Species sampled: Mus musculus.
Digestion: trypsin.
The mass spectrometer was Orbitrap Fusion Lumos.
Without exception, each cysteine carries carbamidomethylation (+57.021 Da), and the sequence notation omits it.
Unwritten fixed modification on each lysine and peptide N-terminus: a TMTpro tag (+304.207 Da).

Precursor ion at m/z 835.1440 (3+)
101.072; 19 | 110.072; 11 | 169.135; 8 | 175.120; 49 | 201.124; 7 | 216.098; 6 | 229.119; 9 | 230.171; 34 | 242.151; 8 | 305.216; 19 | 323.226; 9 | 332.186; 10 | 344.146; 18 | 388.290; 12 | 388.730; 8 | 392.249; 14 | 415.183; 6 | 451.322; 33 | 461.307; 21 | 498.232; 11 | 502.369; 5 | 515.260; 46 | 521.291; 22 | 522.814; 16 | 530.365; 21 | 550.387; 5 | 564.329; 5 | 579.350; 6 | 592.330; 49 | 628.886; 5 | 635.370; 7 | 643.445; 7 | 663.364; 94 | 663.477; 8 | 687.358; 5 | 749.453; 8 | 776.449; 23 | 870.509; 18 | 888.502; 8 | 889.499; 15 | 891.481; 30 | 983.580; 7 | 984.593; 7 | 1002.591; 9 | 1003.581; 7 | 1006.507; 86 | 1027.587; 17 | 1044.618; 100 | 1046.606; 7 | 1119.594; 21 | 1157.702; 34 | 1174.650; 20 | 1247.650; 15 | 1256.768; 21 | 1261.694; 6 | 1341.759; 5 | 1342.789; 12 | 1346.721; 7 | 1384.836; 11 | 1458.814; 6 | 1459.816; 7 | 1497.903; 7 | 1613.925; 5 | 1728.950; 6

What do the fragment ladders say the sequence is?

The 3+ precursor at m/z 835.1440 corresponds to a neutral mass of 2502.410 Da.

y series from the C-terminal end, starting value H2O + H+ (19.018):
y1 175.120: +156.102 = R
y ion 515.260: +340.140 = a gap that this step does not resolve
y ion 1044.618: +529.358 = a gap consistent with K(+304.21) + P
y ion 1157.702: +113.084 = L/I
y ion 1256.768: +99.066 = V
y ion 1384.836: +128.068 = Q
y ion 1497.903: +113.067 = L/I
Final y -> MH+: 1005.51 = a gap that this step does not resolve

b ions, from the N-terminus, starting at a proton (1.007):
b1 392.249: +391.242 = S with the terminal +304.21
b2 521.291: +129.042 = E
b3 592.330: +71.039 = A
b4 663.364: +71.034 = A
b5 776.449: +113.085 = L/I
b6 891.481: +115.032 = D
b7 1006.507: +115.026 = D
b8 1119.594: +113.087 = L/I
b9 1247.650: +128.056 = Q
b10 1346.721: +99.071 = V
b11 1459.816: +113.095 = L/I

These steps get as far as SEAALDDLQVL[gap 529.358][gap 340.140]R, leaving the gaps open. Each L may be isoleucine.

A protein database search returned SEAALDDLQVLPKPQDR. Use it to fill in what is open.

PK[TMTpro] accounts for the 529.358 gap (calc. 529.355).
PQD accounts for the 340.140 gap (calc. 340.138).
Calculated mass 2502.394 Da; observed 2502.410 Da.

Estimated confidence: 99%
Annotation:
  101.072 Imm-Q
  175.120 y1
  201.124 int(LD-CO)
  229.119 int(LD)
  242.151 int(LQ)
  305.216 cleaved tag
  344.146 int(LDD)
  392.249 b1
  415.183 int(ALDD)
  498.232 y4-NH3
  502.369 int(PK-CO)
  515.260 y4
  521.291 b2
  522.814 y6^2
  530.365 int(PK)
  564.329 a3
  579.350 y7^2
  592.330 b3
  628.886 y8^2
  635.370 a4
  643.445 int(LPK)
  663.364 b4
  749.453 y10^2
  776.449 b5
  870.509 int(PKPQD)
  891.481 b6
  1006.507 b7
  1027.587 y6-NH3
  1044.618 y6
  1119.594 b8
  1157.702 y7
  1247.650 b9
  1256.768 y8
  1346.721 b10
  1384.836 y9
  1459.816 b11
  1497.903 y10